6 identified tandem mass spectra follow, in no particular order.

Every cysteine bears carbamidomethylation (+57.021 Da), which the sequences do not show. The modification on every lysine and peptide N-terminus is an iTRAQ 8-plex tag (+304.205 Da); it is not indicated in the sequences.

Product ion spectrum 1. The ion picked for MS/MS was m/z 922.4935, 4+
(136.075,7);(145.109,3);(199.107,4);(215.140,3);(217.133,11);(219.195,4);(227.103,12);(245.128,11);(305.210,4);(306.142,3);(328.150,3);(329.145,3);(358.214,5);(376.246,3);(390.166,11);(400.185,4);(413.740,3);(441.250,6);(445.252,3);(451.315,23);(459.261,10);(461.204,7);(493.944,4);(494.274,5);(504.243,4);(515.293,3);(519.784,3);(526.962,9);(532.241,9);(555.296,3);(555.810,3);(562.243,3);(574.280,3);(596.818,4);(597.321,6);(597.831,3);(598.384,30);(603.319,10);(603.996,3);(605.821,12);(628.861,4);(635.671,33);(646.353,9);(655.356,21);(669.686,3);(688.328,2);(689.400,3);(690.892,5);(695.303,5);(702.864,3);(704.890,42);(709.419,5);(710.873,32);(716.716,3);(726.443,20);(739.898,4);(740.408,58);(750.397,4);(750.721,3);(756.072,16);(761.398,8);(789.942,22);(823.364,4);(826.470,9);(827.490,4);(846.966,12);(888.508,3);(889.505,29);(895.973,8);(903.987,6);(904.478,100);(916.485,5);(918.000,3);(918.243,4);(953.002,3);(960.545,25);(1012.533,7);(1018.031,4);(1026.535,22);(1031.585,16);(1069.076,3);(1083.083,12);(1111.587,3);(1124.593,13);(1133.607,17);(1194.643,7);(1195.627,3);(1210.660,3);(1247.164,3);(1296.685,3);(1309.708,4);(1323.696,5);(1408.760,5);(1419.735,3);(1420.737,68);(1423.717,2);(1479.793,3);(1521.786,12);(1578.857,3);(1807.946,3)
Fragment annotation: 904.478 b15++ | 1420.737 y9 | 740.408 b12++ | 704.890 b11++ | 710.873 y9++ | 598.384 y2 | 889.505 y4 | 960.545 y5 | 451.315 y1 | 789.942 b13++ | 1026.535 b17++ | 655.356 b10++ | 726.443 y3 | 1133.607 b19++ | 1031.585 y6 | 1124.593 b19-H2O++ | 1521.786 y10 | 846.966 b14++ | 605.821 b9++ | 1083.083 b18++ | 227.103 int PE | 390.166 int PEY | 217.133 int PF-CO | 245.128 int PF | 459.261 int PFLT | 646.353 b10-H2O++ | 826.470 b5 | 532.241 int PEYAA | 895.973 b15-NH3++ | 761.398 y10++ | 136.075 imm. Y | 461.204 int PEYA | 1194.643 y7 | 597.321 b9-H2O++ iso1 | 358.214 int PFL | 695.303 int PEYAAY | 1323.696 y8 | 1408.760 b11 | 709.419 y3-NH3 | 1018.031 b17-NH3++ | 1309.708 b10 | 305.210 intact tag | 199.107 int TP | 596.818 b9-H2O++ | 400.185 int AVND | 1578.857 b13 | 555.296 b8++ | 329.145 int VND | 519.784 b7++ | 953.002 b16++ | 1479.793 b12 | 413.740 b5++ | 597.831 y7++ | 1807.946 b15 | 215.140 int LT | 376.246 b1 | 445.252 y4++ | 328.150 int TPE | 306.142 int YAA
Proposed peptide: AALEHPDATVVAVNDPFLTPEYAAYQFK isolated at M+1 99%

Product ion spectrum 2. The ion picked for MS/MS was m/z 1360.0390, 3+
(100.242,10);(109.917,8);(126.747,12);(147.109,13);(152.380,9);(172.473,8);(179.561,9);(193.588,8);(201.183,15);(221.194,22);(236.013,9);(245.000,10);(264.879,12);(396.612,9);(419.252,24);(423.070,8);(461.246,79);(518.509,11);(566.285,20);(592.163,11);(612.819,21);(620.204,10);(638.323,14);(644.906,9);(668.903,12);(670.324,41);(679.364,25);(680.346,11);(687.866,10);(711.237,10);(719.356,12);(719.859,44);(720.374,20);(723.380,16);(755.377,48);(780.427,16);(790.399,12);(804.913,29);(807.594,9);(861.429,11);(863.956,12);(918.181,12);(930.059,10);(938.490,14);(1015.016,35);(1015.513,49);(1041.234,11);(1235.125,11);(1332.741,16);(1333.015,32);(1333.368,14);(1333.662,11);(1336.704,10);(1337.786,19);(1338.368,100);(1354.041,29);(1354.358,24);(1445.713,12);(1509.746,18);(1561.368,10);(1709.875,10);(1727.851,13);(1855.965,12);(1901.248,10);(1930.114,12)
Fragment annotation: 1338.368 p-CH4SO+++ | 461.246 y4 | 1015.513 y17++ iso1 | 1015.016 y17++ | 1354.041 p-NH3+++ | 679.364 b3 | 419.252 b1 | 566.285 b2 | 1509.746 b12 | 780.427 b4 | 938.490 b6 | 863.956 y14++ | 1235.125 y21++ | 1709.875 y14-NH3
Proposed peptide: NM[Oxidation]ITGTSQADVAVLVIDSSQGGFEAGISKDGQTR isolated at M+1 85%

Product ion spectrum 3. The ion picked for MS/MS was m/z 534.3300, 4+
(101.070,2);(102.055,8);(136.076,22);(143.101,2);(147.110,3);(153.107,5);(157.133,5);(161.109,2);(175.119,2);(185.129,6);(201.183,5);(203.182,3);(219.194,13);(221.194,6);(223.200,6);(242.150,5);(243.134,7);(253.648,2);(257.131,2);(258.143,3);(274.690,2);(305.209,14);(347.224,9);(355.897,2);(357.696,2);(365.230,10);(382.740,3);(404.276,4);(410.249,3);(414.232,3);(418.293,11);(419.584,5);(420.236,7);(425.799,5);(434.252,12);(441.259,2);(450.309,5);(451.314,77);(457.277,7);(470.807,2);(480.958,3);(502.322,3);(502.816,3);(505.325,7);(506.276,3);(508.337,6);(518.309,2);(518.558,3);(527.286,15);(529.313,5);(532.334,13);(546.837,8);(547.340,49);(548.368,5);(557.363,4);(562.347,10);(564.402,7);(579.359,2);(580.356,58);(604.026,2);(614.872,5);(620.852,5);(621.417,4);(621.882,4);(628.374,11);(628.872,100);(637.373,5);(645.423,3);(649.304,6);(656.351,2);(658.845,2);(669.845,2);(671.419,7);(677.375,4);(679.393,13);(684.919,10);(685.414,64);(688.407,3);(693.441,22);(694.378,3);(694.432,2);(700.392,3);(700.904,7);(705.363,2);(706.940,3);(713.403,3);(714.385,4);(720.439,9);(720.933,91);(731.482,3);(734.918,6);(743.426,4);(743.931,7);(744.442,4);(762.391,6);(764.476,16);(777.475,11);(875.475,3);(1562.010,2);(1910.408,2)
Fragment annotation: 628.872 b6++ | 720.933 b8++ | 451.314 y1 | 685.414 b7++ | 580.356 y2 | 547.340 b5++ | 693.441 y3 | 136.076 imm. Y | 764.476 y4 | 305.209 intact tag | 777.475 b9++ | 418.293 b1 | 562.347 y2-H2O | 347.224 y3++ | 102.055 imm. E | 243.134 int LE | 185.129 int IA | 157.133 int IA-CO | 425.799 b2++ | 382.740 y4++
Proposed peptide: LKGGEYIALEK isolated at M+1 99%

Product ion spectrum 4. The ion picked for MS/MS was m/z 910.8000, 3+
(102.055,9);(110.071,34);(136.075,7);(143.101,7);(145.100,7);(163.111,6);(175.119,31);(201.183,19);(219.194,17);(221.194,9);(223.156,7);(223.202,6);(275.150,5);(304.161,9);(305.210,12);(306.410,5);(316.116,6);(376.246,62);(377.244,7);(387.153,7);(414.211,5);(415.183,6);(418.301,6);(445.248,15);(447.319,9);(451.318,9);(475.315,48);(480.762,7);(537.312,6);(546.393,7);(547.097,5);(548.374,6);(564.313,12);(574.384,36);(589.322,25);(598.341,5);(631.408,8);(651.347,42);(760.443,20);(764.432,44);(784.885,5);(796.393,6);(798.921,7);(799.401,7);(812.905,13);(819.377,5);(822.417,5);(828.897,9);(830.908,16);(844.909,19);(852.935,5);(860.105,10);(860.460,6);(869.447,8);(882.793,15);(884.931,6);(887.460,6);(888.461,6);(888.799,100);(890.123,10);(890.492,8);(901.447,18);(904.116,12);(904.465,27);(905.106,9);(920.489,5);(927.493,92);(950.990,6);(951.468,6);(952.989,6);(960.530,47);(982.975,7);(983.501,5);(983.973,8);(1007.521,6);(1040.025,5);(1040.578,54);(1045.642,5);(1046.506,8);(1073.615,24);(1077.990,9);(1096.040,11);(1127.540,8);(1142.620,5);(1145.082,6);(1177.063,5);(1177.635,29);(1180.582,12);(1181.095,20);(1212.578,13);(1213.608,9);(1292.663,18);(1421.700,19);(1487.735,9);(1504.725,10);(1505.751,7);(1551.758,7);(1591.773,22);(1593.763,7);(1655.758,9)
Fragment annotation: 888.799 p-CH4SO+++ | 927.493 y7 | 376.246 b1 | 1040.578 y8 | 475.315 b2 | 960.530 b7 | 764.432 y6 | 651.347 y5 | 574.384 b3 | 110.071 imm. H | 175.119 y1 | 1177.635 y9 | 904.465 p-NH3+++ | 589.322 y9++ | 1073.615 b8 | 1591.773 y13-CH4SO | 760.443 b5 | 844.909 b13++ | 1421.700 y11 | 901.447 b14++ | 1292.663 y10 | 564.313 y4 | 305.210 intact tag | 904.116 p-H2O+++ | 102.055 imm. E | 304.161 y2 | 1077.990 y18++ | 1655.758 y13 | 447.319 a2 | 631.408 b4 | 1127.540 y19++ | 546.393 a3 | 982.975 b15++ | 387.153 int GEEA | 136.075 imm. Y | 1551.758 b12 | 316.116 int GEE | 884.931 y14++ | 415.183 int VGEE | 852.935 y14-CH4SO++ | 784.885 y12++ | 414.211 int HLY | 1142.620 b9-H2O | 819.377 y13-H2O++ | 1177.063 y20++
Proposed peptide: AVVGEEALSM[Oxidation]EDHLYLSFLER isolated at M+2 99%

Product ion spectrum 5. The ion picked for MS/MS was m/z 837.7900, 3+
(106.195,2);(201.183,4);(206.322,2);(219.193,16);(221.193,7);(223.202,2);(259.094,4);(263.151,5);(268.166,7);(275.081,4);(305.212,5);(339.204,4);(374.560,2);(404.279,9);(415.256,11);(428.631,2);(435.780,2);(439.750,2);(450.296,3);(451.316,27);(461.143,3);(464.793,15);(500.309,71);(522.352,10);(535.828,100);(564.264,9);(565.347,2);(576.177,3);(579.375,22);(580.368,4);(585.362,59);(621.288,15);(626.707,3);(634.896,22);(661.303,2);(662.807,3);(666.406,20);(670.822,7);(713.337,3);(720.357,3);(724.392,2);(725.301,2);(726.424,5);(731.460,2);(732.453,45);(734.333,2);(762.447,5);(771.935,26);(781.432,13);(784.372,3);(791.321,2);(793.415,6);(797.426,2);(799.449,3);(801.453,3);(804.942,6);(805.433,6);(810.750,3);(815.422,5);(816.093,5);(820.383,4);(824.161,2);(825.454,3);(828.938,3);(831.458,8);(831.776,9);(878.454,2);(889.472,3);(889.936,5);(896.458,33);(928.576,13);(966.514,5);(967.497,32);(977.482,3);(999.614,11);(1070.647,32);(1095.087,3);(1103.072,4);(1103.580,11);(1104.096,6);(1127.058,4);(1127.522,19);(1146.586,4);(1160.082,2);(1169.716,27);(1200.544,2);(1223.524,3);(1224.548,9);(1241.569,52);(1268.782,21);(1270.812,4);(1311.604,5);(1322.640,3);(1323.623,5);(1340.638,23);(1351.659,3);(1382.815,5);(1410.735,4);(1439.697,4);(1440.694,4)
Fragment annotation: 1241.569 y9 | 732.453 b5 | 896.458 y6 | 1070.647 b9 | 967.497 y7 | 1169.716 b10 | 451.316 y1 | 1340.638 y10 | 579.375 y3 | 1268.782 b11 | 666.406 y4 | 1127.522 y8 | 621.288 y9++ | 781.432 y5 | 928.576 b7 | 999.614 b8 | 522.352 y2 | 404.279 b1 | 1224.548 y9-NH3 | 564.264 y8++ | 670.822 y10++ | 268.166 int GLP | 305.212 intact tag | 1382.815 b12 | 275.081 int NC | 339.204 int AGLP | 1440.694 y11 iso1 | 1439.697 y11 | 461.143 int NCAD | 720.357 y11++ | 878.454 y6-H2O
Proposed peptide: VSAGLPVAAVVNCADN[Deamidated]SGAK isolated at M+2 90%

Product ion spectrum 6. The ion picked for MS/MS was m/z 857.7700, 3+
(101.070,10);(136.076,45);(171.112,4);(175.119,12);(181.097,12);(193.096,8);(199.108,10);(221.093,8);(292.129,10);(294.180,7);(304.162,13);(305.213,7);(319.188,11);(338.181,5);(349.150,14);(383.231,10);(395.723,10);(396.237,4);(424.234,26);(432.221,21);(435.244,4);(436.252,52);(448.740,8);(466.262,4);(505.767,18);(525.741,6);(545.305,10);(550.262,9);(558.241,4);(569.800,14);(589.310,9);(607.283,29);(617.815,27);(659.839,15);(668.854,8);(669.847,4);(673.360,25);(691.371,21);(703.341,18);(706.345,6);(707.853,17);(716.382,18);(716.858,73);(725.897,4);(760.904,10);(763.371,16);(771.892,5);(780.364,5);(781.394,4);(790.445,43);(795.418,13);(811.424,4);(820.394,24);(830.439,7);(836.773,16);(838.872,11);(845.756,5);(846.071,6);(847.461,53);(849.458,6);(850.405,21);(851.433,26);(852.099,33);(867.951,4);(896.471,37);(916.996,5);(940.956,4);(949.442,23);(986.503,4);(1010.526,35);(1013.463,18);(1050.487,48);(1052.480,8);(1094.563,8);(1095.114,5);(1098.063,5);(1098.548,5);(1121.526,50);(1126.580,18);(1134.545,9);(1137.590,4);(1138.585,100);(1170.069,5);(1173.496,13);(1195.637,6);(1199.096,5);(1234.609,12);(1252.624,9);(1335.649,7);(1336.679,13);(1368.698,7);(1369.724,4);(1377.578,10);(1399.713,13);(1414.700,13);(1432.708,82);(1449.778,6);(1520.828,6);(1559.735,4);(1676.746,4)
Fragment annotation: 1138.585 b8 | 1432.708 y13 | 716.858 y13++ | 847.461 b6 | 436.252 b1 | 1121.526 y10 | 1050.487 y9 | 136.076 imm. Y | 790.445 b5 | 1010.526 b7 | 617.815 y11++ | 851.433 p-H2O+++ | 673.360 y6 | 820.394 y7 | 949.442 y8 | 691.371 b4 | 432.221 y3 | 707.853 y13-H2O++ | 349.150 int GYQ | 304.162 y2 | 1336.679 b10 | 1414.700 y13-H2O | 181.097 int PT-H2O | 1234.609 y11 | 175.119 y1 | 292.129 int YQ | 199.108 int PT | 545.305 y4 | 383.231 int PTLA | 101.070 imm. Q | 221.093 int GY | 193.096 int GY-CO | 305.213 intact tag | 1335.649 y12 | 1449.778 b11 | 1520.828 b12 | 525.741 y9++ | 771.892 y14-H2O++ | 171.112 int AV
Proposed peptide: MPSAVGYQPTLATEM[Oxidation]GALQER isolated at M+1 99%

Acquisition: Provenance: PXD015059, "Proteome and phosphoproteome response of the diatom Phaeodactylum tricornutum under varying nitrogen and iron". Taxon: Phaeodactylum tricornutum. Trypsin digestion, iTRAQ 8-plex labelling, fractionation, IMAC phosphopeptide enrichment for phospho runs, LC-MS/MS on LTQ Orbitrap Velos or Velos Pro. Proteins were digested with trypsin. Tandem mass spectra were obtained on LTQ Orbitrap Velos.